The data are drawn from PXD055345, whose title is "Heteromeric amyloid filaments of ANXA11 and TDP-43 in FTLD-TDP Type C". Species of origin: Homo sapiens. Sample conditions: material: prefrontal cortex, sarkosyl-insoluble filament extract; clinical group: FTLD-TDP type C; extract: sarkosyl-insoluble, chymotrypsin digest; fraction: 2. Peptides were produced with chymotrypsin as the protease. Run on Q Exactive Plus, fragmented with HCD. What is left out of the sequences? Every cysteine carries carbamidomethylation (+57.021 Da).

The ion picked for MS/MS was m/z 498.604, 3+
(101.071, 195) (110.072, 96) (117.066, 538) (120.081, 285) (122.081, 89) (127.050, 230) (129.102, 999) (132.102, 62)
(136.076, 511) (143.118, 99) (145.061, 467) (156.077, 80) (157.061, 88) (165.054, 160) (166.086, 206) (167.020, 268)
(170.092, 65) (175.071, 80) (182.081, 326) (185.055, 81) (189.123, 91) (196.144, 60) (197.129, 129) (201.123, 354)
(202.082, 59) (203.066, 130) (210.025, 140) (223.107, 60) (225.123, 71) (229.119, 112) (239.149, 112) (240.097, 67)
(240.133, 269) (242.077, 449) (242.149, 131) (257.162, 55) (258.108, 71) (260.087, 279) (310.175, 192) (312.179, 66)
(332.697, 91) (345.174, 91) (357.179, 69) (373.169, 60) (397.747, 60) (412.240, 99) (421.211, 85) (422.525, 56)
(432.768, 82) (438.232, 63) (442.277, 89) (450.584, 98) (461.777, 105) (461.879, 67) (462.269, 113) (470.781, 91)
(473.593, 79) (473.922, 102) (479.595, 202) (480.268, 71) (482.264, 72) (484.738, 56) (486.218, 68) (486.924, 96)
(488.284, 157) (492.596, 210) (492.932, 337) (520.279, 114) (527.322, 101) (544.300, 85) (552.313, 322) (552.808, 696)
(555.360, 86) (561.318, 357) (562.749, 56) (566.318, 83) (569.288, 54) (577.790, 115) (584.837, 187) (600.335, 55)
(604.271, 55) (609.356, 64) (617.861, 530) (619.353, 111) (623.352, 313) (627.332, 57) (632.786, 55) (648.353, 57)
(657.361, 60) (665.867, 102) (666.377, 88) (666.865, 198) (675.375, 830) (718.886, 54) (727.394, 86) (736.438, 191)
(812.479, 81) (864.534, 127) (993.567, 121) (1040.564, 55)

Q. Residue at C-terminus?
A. Tyrosine (Y).

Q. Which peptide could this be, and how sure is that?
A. GSDLQEKLGKQKY, probability 0.99

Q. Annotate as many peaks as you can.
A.
101.071 imm. Q
117.066 a2
127.050 b2-H2O
136.076 imm. Y
145.061 b2
175.071 internal SD-CO
182.081 y1
185.055 internal SD-H2O
201.123 internal DL-CO
203.066 internal SD
229.119 internal DL
240.097 internal QE-H2O
242.077 b3-H2O
242.149 internal LQ
257.162 internal KQ
258.108 internal QE
260.087 b3
310.175 y2
312.179 y5^2
345.174 a4
357.179 internal DLQ
373.169 b4
412.240 y10^3
421.211 y3-NH3
432.768 y7^2
438.232 y3
442.277 internal GKQK
450.584 y11^3
479.595 y12^3
486.218 internal DLQE
488.284 y8-H2O^2
492.596 precursor-H2O^3
492.932 precursor-NH3^3
520.279 b10-NH3^2
552.313 y9-H2O^2
552.808 y9-NH3^2
561.318 y9^2
617.861 y10^2
623.352 y5
648.353 b12-NH3^2
666.865 y11-NH3^2
675.375 y11^2
718.886 y12^2
736.438 y6
864.534 y7
993.567 y8